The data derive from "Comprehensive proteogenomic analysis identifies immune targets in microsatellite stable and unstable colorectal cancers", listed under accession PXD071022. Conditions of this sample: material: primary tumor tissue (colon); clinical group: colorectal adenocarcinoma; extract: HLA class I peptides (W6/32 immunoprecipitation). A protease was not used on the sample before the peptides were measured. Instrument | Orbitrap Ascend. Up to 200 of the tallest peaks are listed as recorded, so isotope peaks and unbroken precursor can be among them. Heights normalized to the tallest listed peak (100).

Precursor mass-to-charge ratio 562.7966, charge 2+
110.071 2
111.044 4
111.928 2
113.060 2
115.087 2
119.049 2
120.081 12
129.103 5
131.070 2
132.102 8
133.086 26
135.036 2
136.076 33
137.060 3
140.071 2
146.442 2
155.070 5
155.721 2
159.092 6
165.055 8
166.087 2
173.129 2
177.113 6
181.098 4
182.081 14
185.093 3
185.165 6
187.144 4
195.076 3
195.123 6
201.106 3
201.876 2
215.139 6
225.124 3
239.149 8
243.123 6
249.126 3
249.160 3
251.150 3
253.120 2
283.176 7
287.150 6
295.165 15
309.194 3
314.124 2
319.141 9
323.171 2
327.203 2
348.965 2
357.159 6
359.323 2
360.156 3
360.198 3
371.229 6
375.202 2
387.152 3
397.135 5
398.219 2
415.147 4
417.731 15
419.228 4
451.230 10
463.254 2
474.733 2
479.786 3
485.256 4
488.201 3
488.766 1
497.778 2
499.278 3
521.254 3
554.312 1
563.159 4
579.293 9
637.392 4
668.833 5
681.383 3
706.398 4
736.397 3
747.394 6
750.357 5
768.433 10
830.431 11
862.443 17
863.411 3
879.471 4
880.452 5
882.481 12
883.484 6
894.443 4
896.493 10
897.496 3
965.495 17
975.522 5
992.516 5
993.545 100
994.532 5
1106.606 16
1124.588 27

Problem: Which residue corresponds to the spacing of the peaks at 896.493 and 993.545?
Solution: The distance between the peaks is 97.052, which fits the residue mass of proline (P), 97.053.

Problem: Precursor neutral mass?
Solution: Using (m/z − 1.00728) × 2, the mass is 1123.579 Da.

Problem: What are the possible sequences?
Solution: MPQMKTLYL
Probability: 99%

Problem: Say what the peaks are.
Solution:
m/z 132.102: y1 +L
m/z 295.165: y2 +Y
m/z 637.392: y5 +KTL
m/z 768.433: y6 +M
m/z 896.493: y7 +Q
m/z 993.545: y8 +P
m/z 357.159: b3 +MPQ
m/z 488.201: b4 +M
m/z 830.431: b7 +KTL
m/z 879.471: y7-NH3
m/z 488.766: y8-NH3 2+
m/z 201.106: a2
m/z 1124.588: parent
m/z 485.256: internal-PQMK
m/z 136.076: imm(Y)
m/z 897.496: y7 M+1

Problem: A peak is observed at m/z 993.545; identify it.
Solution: That peak, m/z 993.545, is y8: the last 8 residues (PQMKTLYL), charge 1+.

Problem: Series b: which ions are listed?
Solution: b3, b4 and b7.